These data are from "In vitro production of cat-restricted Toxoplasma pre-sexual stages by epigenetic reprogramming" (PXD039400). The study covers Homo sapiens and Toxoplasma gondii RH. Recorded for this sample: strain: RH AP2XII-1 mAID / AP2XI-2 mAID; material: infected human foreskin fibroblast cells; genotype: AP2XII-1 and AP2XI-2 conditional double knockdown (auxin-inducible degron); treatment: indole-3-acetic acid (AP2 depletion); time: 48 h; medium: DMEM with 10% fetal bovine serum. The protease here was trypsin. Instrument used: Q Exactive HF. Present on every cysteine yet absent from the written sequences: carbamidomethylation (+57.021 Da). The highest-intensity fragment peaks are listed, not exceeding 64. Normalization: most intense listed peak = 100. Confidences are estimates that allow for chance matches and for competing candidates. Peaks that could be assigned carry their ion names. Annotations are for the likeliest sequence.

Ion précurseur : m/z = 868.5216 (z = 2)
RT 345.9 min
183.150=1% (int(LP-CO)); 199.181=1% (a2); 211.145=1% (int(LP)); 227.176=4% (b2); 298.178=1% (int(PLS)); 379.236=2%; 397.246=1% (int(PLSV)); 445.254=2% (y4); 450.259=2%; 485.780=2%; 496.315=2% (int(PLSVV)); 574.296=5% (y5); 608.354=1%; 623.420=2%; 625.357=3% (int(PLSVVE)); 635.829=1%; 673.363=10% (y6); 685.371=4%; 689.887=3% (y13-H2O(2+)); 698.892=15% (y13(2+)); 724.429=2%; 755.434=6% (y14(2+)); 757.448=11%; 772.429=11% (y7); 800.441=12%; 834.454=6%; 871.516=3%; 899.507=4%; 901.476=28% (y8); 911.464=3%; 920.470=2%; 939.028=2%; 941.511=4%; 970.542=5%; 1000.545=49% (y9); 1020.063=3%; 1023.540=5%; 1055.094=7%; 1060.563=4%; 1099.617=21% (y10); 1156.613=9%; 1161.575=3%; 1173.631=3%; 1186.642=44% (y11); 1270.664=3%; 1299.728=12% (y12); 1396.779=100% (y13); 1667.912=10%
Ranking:
1) LLLPLSVVEVVEAQAR (confidence 99%)
Error: +2.5 ppm
Matched intensity: 74%
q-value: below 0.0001